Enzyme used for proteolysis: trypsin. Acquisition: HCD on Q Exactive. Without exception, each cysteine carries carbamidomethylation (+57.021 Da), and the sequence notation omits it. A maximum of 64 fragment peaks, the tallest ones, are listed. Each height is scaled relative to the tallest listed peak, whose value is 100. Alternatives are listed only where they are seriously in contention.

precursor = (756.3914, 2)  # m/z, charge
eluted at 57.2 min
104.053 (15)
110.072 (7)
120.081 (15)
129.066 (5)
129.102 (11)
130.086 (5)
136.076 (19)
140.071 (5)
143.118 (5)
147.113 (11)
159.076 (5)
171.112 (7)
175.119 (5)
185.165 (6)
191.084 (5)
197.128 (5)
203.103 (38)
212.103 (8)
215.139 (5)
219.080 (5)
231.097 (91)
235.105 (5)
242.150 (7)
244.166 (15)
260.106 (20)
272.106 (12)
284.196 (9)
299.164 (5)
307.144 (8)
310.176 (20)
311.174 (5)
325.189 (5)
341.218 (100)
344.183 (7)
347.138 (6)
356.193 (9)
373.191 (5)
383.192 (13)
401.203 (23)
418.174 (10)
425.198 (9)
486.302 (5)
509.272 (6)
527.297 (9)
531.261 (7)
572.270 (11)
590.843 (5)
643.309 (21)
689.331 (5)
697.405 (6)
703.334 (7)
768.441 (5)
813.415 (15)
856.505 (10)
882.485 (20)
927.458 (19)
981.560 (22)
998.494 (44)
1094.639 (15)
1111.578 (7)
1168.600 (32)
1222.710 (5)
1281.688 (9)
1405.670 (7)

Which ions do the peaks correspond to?
147.11: y_1; 310.18: y_2; 572.27: y_4; 643.31: y_5; 813.42: y_7; 927.46: y_8; 998.49: y_9; 1111.58: y_10; 1168.60: y_11; 1281.69: y_12; 231.10: b_2; 344.18: b_3; 401.20: b_4; 129.10: y_1-18; 130.09: y_1-17; 383.19: b_4-18; 203.10: a_2; 143.12: internal-IG-28; 171.11: internal-IG; 242.15: internal-GIA; 284.20: internal-IGI; 356.19: internal-GIAN; 120.08: F immonium; 136.08: Y immonium

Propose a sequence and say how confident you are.
TEIGIANGIAFDYK
Estimated probability: 0.99

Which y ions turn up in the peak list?
y1, y2, y4, y5, y7, y8, y9, y10, y11 and y12.